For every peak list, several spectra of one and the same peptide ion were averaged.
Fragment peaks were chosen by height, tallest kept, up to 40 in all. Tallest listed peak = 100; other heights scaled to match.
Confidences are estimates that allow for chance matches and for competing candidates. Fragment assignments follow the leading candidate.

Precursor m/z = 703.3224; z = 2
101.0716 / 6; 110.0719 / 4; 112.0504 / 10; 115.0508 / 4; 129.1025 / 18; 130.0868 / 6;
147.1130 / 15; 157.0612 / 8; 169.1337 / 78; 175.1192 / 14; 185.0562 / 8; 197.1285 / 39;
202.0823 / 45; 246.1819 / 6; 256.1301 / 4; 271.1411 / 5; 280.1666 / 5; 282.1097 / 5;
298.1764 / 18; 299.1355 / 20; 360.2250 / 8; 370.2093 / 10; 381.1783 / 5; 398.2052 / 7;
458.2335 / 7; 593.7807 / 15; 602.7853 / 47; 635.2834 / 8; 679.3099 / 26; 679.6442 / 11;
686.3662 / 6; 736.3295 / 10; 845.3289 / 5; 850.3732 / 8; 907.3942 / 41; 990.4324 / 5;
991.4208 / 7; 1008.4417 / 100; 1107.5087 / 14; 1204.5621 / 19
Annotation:
129.10: y1-H2O
130.09: y1-NH3
147.11: y1
169.13: int PV-CO
185.06: b2-NH3
197.13: int PV
202.08: b2
246.18: y2
271.14: a3
280.17: int PVT-H2O
282.11: b3-NH3
298.18: int PVT
299.14: b3
360.23: y3
370.21: a4
381.18: b4-NH3
398.21: b4
593.78: y11-H2O^2
602.79: y11^2
635.28: y5
736.33: y6
850.37: y7
907.39: y8
990.43: y9-H2O
991.42: y9-NH3
1008.44: y9
1107.51: y10
1204.56: y11
Match: SNPVTGNTC[Carbamidomethyl]DNVK [99%]
Mods: carbamidomethylation on C9
Monoisotopic mass: 1404.6303 Da
Share of listed intensity explained: 84%
Cleavages seen: 10 of 12
Protein: Outer membrane protein A (ompA, P0A910)
Protein positions: 303-315

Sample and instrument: Sample: Escherichia coli. The spectra were recorded with HCD fragmentation.